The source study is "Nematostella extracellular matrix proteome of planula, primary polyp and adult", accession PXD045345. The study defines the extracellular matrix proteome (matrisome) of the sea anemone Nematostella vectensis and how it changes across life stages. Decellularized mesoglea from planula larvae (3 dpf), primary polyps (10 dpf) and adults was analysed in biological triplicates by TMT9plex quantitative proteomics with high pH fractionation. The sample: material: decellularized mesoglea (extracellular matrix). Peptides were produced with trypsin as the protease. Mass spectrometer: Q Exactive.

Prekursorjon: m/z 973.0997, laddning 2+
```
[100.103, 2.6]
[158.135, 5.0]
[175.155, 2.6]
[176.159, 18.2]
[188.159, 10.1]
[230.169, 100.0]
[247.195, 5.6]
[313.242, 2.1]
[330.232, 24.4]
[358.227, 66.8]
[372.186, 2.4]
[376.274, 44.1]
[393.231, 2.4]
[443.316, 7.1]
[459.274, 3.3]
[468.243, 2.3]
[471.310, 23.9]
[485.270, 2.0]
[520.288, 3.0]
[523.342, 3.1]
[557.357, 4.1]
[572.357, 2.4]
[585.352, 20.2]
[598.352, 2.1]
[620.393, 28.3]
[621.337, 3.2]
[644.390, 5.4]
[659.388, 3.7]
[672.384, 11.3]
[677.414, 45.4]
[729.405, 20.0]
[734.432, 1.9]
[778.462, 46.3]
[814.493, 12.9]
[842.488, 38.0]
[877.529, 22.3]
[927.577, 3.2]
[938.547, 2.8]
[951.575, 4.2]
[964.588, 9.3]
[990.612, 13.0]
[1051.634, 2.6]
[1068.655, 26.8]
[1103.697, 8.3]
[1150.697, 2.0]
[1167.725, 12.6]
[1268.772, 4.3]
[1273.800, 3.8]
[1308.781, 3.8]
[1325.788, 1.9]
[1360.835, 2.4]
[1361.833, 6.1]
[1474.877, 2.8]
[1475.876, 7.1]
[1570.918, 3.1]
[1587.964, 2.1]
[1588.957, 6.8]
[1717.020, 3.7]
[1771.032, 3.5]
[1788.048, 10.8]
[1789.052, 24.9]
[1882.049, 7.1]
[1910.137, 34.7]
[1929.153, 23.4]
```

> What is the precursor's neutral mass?
1944.185 Da; that is (m/z − 1.00728) times 2.

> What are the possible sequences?
(tmt)-QLNSGLLLVTGPFK(tmt)
Reliability: 0.99

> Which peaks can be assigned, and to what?
376.274 = y1 | 523.342 = y2 | 620.393 = y3 | 677.414 = y4 | 778.462 = y5 | 877.529 = y6 | 990.612 = y7 | 1103.697 = y8 | 1273.800 = y10 | 1360.835 = y11 | 1474.877 = y12 | 1587.964 = y13 | 358.227 = b1 | 471.310 = b2 | 585.352 = b3 | 672.384 = b4 | 729.405 = b5 | 842.488 = b6 | 1068.655 = b8 | 1167.725 = b9 | 1268.772 = b10 | 1325.788 = b11 | 1570.918 = y13-NH3 | 938.547 = b7-NH3 | 1051.634 = b8-NH3 | 1150.697 = b9-NH3 | 330.232 = a1 | 443.316 = a2 | 557.357 = a3 | 644.390 = a4 | 814.493 = a6 | 964.588 = precursor-NH3^2+ | 372.186 = int(LNSG) | 230.169 = tag ion

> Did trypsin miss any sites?
Zero.

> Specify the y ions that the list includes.
y1, y2, y3, y4, y5, y6, y7, y8, y10, y11, y12 and y13.